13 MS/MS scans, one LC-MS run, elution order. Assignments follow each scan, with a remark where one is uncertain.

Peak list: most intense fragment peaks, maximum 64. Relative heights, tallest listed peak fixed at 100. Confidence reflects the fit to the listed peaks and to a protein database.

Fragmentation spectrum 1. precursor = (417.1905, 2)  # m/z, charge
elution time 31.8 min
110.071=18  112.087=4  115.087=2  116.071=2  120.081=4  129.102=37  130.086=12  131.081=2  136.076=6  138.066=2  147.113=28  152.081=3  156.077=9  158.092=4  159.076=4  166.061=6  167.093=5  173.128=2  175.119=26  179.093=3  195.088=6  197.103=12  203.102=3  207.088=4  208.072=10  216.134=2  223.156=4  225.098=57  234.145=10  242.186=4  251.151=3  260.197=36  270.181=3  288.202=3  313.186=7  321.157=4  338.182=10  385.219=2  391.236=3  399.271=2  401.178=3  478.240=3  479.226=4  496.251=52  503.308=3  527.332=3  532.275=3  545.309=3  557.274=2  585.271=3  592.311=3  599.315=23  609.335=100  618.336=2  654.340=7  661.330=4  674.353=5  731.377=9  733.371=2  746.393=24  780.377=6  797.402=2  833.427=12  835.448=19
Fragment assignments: -
Ranked matches: no confident match
Neutral mass: 832.366 Da

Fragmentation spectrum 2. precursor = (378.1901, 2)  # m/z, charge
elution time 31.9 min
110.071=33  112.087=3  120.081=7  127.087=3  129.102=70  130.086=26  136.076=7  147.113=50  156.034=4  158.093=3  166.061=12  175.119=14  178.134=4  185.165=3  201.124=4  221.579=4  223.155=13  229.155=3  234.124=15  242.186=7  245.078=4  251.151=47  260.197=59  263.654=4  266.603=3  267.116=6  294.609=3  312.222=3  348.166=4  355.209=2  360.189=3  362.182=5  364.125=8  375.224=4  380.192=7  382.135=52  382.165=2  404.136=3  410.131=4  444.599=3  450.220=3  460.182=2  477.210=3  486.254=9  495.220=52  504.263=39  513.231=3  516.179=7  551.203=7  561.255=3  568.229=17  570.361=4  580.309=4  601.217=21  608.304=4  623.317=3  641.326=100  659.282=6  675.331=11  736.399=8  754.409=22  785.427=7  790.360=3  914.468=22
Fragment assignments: -
Ranked matches: not identified
Neutral mass: 754.366 Da

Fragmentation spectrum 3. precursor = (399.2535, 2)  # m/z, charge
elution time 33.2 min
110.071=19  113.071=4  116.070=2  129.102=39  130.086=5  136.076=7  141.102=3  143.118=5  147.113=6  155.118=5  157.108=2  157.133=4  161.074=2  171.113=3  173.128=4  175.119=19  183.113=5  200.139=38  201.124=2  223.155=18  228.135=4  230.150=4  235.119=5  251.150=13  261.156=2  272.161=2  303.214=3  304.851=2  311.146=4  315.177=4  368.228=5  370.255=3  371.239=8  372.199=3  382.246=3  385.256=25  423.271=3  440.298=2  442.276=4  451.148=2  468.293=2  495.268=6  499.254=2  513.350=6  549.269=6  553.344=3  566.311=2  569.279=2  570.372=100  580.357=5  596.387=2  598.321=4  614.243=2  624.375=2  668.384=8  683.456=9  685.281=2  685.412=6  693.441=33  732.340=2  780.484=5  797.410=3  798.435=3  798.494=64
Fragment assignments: 175.119 is y1 +R; 385.256 is y3 +PI; 513.350 is y4 +K; 570.372 is y5 +G; 683.456 is y6 +I; 228.135 is b2 +NI; 157.108 is y1-H2O; 368.228 is y3-NH3; 553.344 is y5-NH3; 200.139 is a2
Ranked matches: {"NIGKPIR": "85%"}
Elemental formula: C35H64N12O9 | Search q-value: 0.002 | Neutral mass: 796.492 Da

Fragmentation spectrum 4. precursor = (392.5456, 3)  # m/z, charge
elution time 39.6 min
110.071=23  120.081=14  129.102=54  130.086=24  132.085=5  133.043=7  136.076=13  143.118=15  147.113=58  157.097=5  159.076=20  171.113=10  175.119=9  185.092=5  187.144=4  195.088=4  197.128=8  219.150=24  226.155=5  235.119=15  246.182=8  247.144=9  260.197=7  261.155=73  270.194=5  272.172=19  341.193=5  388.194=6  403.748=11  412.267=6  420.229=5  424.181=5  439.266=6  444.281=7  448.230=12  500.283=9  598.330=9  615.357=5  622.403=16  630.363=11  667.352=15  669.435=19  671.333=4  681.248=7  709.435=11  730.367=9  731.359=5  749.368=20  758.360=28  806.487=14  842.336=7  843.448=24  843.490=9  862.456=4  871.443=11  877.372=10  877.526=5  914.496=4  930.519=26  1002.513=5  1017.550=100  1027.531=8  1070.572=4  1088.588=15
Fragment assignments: 147.113 is y1 +K; 260.197 is y2 +L; 420.229 is y3 +C(+57.02); 630.363 is y5 +PL; 843.490 is y7 +GR; 930.519 is y8 +S; 1017.550 is y9 +S; 1088.588 is y10 +A; 159.076 is b2 +SA; 129.102 is y1-H2O; 130.086 is y1-NH3; 1070.572 is y10-H2O; 388.194 is SSGR internal; 133.043 is immonium C(cam)
Ranked matches: {"SASSGRPLC(+57.02)LK": "98%"}
Elemental formula: C48H86N16O16S | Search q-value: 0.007 | Neutral mass: 1174.615 Da

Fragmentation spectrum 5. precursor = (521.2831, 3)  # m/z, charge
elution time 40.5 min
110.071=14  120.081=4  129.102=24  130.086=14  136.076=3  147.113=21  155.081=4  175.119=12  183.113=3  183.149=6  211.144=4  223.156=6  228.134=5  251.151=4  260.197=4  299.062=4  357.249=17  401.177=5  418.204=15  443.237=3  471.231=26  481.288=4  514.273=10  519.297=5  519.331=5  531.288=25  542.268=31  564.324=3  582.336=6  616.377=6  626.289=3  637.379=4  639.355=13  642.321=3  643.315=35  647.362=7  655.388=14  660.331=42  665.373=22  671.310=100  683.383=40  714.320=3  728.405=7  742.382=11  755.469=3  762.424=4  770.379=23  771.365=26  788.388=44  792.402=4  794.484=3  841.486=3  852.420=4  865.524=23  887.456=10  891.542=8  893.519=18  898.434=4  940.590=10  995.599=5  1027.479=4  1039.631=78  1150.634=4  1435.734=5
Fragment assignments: 147.113 is y1 +K; 616.377 is y5; 129.102 is y1-H2O; 130.086 is y1-NH3; 714.320 is b7-H2O; 110.071 is immonium H; 136.076 is immonium Y
Ranked matches: {"TGHYSSVTINVQKK": "55%"}
Neutral mass: 1560.827 Da
Probably co-isolated: RGAGEAEVQEINER (3+, m/z 519.93): 175.119 is y1; 418.204 is y3; 471.231 is b5; 531.288 is y4; 542.268 is b6; 660.331 is y5; 671.310 is b7; 770.379 is b8; 788.388 is y6; 887.456 is y7; 898.434 is b9; 1027.479 is b10

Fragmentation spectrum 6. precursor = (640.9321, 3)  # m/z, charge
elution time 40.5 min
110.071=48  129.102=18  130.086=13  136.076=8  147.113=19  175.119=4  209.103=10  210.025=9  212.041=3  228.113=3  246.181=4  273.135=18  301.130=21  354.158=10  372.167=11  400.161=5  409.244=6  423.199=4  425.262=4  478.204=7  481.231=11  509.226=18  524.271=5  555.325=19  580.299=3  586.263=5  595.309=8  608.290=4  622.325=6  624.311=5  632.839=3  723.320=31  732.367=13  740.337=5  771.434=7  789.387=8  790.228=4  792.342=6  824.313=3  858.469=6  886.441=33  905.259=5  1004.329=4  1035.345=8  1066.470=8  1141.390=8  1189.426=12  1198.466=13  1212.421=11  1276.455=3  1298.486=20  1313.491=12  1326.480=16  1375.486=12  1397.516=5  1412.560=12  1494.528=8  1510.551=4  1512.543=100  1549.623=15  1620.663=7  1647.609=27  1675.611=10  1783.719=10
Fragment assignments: -
Ranked matches: not identified
Neutral mass: 1919.774 Da

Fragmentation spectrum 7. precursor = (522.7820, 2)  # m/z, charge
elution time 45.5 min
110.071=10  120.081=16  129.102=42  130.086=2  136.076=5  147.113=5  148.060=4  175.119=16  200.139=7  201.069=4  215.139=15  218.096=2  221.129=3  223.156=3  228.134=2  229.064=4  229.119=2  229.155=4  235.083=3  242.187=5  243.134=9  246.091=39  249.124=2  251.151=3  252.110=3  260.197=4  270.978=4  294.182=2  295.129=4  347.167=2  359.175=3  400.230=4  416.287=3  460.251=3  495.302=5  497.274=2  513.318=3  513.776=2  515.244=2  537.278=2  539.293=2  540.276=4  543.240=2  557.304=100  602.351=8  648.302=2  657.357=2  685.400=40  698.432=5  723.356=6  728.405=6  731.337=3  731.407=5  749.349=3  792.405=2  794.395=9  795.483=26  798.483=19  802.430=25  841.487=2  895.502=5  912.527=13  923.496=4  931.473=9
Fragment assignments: 147.113 is y1 +K; 260.197 is y2 +I; 416.287 is y4 +GV; 602.351 is y6 +GE; 802.430 is y8 +AE; 931.473 is y9 +E; 243.134 is b2 +LE; 129.102 is y1-H2O; 130.086 is y1-NH3; 242.187 is y2-H2O; 215.139 is a2; 513.776 is prec-H2O^2
Ranked matches: {"LEAEGEGVIK": "95%"}
Elemental formula: C45H77N11O17 | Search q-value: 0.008 | Neutral mass: 1043.549 Da
Probably co-isolated: MNIKPLGDR (2+, m/z 522.29): 175.119 is y1; 246.091 is b2; 347.167 is y3; 359.175 is b3; 460.251 is y4; 557.304 is y5; 685.400 is y6; 798.483 is y7; 912.527 is y8

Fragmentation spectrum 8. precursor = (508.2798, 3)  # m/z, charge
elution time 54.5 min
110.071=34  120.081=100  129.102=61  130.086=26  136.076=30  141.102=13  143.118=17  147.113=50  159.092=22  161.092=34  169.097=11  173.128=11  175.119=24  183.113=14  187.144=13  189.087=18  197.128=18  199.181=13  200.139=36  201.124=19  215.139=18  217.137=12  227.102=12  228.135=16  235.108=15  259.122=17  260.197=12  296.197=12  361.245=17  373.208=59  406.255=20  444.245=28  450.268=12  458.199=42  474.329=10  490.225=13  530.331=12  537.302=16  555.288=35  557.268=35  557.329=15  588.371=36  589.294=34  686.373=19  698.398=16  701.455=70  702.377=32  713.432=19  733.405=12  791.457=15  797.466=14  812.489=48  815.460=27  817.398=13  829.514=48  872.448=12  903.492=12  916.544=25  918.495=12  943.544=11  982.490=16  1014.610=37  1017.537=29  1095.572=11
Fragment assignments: 147.113 is y1 +K; 373.208 is y3 +PE; 444.245 is y4 +A; 557.329 is y5 +I; 686.373 is y6 +E; 872.448 is y7 +W; 129.102 is y1-H2O; 130.086 is y1-NH3; 450.268 is b4-NH3; 537.302 is b5-NH3; 159.092 is immonium W
Ranked matches: {"QLKPSPWEIAPEK": "98%"}
Elemental formula: C71H111N17O20 | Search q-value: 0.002 | Neutral mass: 1521.818 Da
Probably co-isolated: VTLLVEEGR (2+, m/z 508.29): 175.119 is y1; 201.124 is b2; 490.225 is y4; 589.294 is y5; 702.377 is y6; 815.460 is y7

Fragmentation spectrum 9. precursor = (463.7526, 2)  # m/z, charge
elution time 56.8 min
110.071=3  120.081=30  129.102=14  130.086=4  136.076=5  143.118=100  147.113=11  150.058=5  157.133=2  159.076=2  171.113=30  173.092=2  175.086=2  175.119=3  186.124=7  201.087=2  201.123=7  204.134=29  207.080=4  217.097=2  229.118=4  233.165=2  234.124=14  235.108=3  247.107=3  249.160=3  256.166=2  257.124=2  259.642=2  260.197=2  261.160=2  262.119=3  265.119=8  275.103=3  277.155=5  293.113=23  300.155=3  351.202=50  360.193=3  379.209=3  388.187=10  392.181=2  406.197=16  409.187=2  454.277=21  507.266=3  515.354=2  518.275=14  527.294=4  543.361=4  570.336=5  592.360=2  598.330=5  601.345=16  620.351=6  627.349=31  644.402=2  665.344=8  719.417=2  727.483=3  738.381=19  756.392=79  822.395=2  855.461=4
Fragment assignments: 147.113 is y1 +K; 204.134 is y2 +G; 351.202 is y3 +F; 627.349 is y5 +YL; 756.392 is y6 +E; 855.461 is y7 +V; 171.113 is b2 +AV; 300.155 is b3 +E; 129.102 is y1-H2O; 130.086 is y1-NH3; 186.124 is y2-H2O; 738.381 is y6-H2O; 143.118 is a2; 201.123 is VE-CO internal; 229.118 is VE internal; 233.165 is LF-CO internal; 249.160 is YL-CO internal; 261.160 is LF internal; 265.119 is EY-CO internal; 275.103 is EY-H2O internal; 277.155 is YL internal; 293.113 is EY internal; 388.187 is EYL-H2O internal; 392.181 is VEY internal; 406.197 is EYL internal; 120.081 is immonium F; 136.076 is immonium Y
Ranked matches: {"AVEYLFGK": "85%"}
Elemental formula: C45H67N9O12 | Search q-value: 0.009 | Neutral mass: 925.491 Da
Probably co-isolated: ERIQAFEGVVIK (3+, m/z 463.60): 260.197 is y2; 515.354 is y5; 527.294 is b4; 598.330 is b5; 644.402 is y6

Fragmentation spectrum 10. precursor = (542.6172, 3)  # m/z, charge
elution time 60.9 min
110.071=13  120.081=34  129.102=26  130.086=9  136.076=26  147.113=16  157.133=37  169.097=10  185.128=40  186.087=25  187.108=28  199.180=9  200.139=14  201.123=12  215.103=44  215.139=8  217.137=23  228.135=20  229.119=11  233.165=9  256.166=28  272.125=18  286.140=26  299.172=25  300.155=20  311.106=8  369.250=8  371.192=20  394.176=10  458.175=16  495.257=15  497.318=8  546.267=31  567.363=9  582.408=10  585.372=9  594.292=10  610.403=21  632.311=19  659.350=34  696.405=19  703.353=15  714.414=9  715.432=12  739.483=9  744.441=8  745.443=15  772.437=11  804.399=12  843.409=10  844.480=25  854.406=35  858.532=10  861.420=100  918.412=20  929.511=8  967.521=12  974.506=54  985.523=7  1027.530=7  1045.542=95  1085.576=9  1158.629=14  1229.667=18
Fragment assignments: 147.113 is y1 +K; 394.176 is y3 +SC(+57.02); 594.292 is y5 +LS; 854.406 is y7 +PY; 546.267 is b4; 659.350 is b5 +I; 772.437 is b6 +I; 129.102 is y1-H2O; 130.086 is y1-NH3; 744.441 is a6; 136.076 is immonium Y
Ranked matches: {"RYPEIIPYLSSC(+57.02)K": "90%"}
Elemental formula: C74H116N18O21S | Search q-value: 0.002 | Neutral mass: 1624.830 Da

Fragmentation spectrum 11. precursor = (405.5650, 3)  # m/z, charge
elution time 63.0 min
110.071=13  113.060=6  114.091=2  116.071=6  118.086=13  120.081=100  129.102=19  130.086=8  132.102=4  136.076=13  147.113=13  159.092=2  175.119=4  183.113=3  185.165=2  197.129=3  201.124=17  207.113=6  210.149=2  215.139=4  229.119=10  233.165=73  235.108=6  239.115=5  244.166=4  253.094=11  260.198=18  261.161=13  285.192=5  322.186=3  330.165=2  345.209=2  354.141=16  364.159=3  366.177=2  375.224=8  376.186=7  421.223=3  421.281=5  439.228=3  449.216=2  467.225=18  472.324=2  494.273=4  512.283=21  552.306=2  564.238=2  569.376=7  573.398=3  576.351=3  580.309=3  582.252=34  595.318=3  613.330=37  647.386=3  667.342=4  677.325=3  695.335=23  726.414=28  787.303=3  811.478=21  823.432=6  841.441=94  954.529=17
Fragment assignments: 147.113 is y1 +K; 260.198 is y2 +L; 375.224 is y3 +D; 512.283 is y4 +H; 613.330 is y5 +T; 726.414 is y6 +I; 841.441 is y7 +D; 421.223 is y7^2; 954.529 is y8 +I; 261.161 is b2 +LF; 129.102 is y1-H2O; 130.086 is y1-NH3; 494.273 is y4-H2O; 595.318 is y5-H2O; 823.432 is y7-H2O; 233.165 is a2; 197.129 is IT-H2O internal; 201.124 is ID-CO internal; 215.139 is IT internal; 229.119 is ID internal; 239.115 is TH internal; 253.094 is HD internal; 330.165 is DIT internal; 354.141 is THD internal; 366.177 is HDL internal; 376.186 is FID internal; 467.225 is DITH internal; 110.071 is immonium H; 120.081 is immonium F
Ranked matches: {"LFIDITHDLK": "99%"}
Elemental formula: C57H91N13O16 | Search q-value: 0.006 | Neutral mass: 1213.673 Da

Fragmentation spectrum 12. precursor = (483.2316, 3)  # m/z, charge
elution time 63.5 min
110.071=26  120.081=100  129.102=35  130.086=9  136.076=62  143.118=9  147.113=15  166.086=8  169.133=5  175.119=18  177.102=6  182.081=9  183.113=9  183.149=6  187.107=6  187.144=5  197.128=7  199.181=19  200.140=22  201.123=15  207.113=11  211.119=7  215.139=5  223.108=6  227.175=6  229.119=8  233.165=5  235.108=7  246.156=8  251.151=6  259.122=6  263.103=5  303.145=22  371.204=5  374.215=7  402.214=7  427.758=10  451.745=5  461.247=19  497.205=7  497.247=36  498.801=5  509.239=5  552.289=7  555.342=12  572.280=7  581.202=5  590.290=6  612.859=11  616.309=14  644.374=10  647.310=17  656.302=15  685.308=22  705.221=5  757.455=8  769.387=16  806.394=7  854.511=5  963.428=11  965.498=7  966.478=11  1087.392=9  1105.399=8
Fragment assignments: -
Ranked matches: unassigned
Neutral mass: 1446.673 Da

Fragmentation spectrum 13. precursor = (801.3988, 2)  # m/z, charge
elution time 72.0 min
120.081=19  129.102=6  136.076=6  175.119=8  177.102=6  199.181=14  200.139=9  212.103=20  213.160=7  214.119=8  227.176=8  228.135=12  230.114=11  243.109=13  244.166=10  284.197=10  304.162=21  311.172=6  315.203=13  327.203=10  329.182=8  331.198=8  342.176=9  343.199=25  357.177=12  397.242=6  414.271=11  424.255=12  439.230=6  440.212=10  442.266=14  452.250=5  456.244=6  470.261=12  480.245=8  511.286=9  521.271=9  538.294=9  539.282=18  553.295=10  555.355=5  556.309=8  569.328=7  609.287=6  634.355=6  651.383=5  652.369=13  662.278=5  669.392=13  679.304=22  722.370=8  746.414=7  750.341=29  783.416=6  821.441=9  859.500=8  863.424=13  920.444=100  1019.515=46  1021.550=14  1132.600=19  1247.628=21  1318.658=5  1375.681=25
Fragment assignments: 480.245 is y4; 609.287 is y5 +E; 722.370 is y6 +I; 821.441 is y7 +V; 1021.550 is y9 +TV; 511.286 is y9^2; 129.102 is y1-H2O; 177.102 is a2; 120.081 is immonium F
Ranked matches: {"GFDNFTVVIEFEGK": "75%"}
Neutral mass: 1600.783 Da
Probably co-isolated: LLGADLVGIAPYDER (2+, m/z 801.43): 175.119 is y1; 227.176 is b2; 284.197 is b3; 304.162 is y2; 470.261 is b5; 679.304 is y5; 750.341 is y6; 863.424 is y7; 920.444 is y8; 1019.515 is y9; 1132.600 is y10; 1247.628 is y11; 1318.658 is y12; 1375.681 is y13

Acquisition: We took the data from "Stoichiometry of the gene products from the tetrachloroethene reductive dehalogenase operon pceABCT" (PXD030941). Enzymatic digestion was performed using trypsin. Spectrometer: Orbitrap Exploris 480.